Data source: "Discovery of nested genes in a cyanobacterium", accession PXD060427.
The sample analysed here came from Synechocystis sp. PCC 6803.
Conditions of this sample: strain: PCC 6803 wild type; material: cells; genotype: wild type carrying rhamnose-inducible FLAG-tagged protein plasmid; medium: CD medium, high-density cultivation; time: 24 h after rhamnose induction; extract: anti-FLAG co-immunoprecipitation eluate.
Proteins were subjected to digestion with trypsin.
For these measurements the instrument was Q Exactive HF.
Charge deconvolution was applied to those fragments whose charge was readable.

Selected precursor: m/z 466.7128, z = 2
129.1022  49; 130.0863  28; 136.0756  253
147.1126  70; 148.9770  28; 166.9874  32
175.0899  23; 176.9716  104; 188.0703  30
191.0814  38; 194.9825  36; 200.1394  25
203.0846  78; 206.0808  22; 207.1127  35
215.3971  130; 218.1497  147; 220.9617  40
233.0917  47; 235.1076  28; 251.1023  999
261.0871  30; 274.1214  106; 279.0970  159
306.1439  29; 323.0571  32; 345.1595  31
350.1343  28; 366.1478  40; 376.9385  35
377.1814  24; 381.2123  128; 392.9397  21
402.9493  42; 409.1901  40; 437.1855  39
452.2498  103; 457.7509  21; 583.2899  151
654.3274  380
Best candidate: DYAMAYAK
Confidence: 99%
Mods: none; Elemental formula: C42H61N9O13S; Explained intensity: 80%; Protein: Ketol-acid reductoisomerase (NADP(+)) (ilvC, P29107); Residues: 163-170; Species: Synechocystis sp.; Order taken from the database: D1-Y2
Fragment ions: 251.10 -> a2, 654.33 -> y6, 136.08 -> immonium Y, 279.10 -> b2, 583.29 -> y5, 218.15 -> y2, 381.21 -> y3, 274.12 -> AMA internal, 452.25 -> y4, 203.08 -> AM internal, 147.11 -> y1, 129.10 -> y1-H2O, 366.15 -> YAM internal, 437.19 -> YAMA internal, 207.11 -> YA-CO internal, 261.09 -> b2-H2O, 306.14 -> AYA internal, 130.09 -> y1-NH3, 235.11 -> YA internal, 350.13 -> b3, 200.14 -> y2-H2O, 175.09 -> AM-CO internal